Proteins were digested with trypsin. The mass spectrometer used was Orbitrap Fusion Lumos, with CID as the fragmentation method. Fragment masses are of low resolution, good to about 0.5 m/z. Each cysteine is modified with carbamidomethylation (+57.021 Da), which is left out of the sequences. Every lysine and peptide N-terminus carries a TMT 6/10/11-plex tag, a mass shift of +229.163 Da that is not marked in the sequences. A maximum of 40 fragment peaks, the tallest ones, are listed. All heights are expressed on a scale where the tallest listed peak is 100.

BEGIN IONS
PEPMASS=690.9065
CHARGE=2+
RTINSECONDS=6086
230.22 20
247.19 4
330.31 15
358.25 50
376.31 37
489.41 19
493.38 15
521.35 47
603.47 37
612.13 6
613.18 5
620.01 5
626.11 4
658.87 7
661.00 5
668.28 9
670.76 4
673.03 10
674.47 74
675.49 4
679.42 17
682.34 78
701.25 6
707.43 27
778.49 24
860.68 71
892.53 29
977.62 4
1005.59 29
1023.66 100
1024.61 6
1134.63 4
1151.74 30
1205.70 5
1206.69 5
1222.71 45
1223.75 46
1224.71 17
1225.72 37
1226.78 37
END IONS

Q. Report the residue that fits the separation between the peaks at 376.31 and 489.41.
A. The residue matching the gap of 113.10 is leucine or isoleucine (L/I), residue mass 113.08.

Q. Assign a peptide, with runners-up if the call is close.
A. QYWANLK [99%]

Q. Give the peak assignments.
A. 1023.66 (y6), 682.34 (precursor-H2O 2+), 674.47 (y4), 860.68 (y5), 358.25 (b1), 521.35 (b2), 603.47 (y3), 376.31 (y1), 892.53 (b5), 1005.59 (b6), 707.43 (b3), 778.49 (b4), 489.41 (y2), 679.42 (a3), 330.31 (a1), 493.38 (a2), 1024.61 (y6 M+1), 977.62 (a6), 675.49 (y4 M+1)

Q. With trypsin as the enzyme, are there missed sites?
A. There are none.

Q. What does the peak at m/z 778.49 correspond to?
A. m/z 778.49, ion b4, the first 4 residues (QYWA), charge 1+.

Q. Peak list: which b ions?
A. b1, b2, b3, b4, b5 and b6.

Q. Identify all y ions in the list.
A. y1, y2, y3, y4, y5 and y6.